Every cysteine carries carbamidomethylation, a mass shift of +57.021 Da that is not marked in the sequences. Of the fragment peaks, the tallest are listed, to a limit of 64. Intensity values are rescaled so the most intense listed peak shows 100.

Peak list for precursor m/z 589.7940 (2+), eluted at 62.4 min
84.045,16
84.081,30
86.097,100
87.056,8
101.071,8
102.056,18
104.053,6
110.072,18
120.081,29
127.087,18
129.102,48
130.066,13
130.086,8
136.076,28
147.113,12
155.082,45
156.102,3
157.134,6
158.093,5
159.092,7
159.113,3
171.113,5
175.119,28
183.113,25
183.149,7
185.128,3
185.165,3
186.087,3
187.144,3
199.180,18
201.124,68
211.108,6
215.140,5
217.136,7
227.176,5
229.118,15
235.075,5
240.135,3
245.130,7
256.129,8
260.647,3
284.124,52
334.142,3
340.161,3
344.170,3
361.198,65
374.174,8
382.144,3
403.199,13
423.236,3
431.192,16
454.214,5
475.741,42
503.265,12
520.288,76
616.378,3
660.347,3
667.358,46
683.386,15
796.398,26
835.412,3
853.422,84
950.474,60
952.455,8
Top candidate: EVPGEFPFTR (0.99)
Formula: C55H79N13O16 | Theoretical neutral mass: 1177.5768 Da | Precursor error: -2.8 ppm | Species: Dreissena polymorpha
Matched peaks: 853.422 y7 | 520.288 y4 | 201.124 a2 | 950.474 y8 | 284.124 int. PGE | 667.358 y5 | 155.082 int. PG | 475.741 y8++ | 120.081 imm(F) | 175.119 y1 | 796.398 y6 | 102.056 a1 | 127.087 int. PG-CO | 431.192 int. PGEF | 84.045 imm(E-H2O) | 229.118 b2 | 503.265 y4-NH3 | 374.174 int. EFP | 245.130 int. FP | 217.136 int. FP-CO | 211.108 b2-H2O | 158.093 y1-NH3 | 423.236 y3 | 334.142 int. GEF | 835.412 y7-H2O

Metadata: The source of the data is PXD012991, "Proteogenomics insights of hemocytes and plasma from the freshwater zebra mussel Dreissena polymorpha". The sample under study is from Dreissena polymorpha. Digestion enzyme: trypsin. Spectra were acquired on Q Exactive.